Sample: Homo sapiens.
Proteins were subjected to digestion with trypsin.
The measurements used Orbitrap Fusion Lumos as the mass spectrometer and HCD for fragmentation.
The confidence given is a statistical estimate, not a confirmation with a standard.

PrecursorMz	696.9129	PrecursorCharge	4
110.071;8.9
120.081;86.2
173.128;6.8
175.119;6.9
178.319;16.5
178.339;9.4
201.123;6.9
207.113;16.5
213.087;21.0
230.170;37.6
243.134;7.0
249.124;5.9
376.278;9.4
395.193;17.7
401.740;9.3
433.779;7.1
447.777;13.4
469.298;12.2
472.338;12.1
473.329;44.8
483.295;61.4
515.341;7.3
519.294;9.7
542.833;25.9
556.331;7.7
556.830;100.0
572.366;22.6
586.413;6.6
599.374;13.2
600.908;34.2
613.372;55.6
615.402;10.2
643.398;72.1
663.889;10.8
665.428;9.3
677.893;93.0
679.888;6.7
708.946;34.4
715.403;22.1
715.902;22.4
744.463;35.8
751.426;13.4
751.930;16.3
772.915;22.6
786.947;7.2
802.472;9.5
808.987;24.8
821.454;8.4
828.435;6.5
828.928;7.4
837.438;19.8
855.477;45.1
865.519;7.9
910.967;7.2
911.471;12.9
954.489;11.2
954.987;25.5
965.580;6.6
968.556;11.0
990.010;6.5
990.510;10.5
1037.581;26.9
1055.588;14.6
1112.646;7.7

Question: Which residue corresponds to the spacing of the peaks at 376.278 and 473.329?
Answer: The step is 97.051; proline (P) has residue mass 97.053 and matches it.

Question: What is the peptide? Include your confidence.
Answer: [+229.1629]-VSVGAPDLSLEASEGSIK[+229.1629]LPK[+229.1629], 99%

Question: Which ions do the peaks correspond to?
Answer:
* 643.398 = b5
* 855.477 = b7
* 473.329 = y2
* 230.170 = tag ion
* 744.463 = y10 2+
* 708.946 = y9 2+
* 600.908 = y7 2+
* 1037.581 = b9-H2O
* 808.987 = y11 2+
* 572.366 = b4
* 1055.588 = b9
* 472.338 = y4 2+
* 968.556 = b8
* 615.402 = a5
* 376.278 = y1
* 665.428 = y8 2+
* 865.519 = y12 2+
* 515.341 = b3
* 586.413 = y3
* 965.580 = y14 2+

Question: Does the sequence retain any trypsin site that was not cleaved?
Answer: 1, located after K18.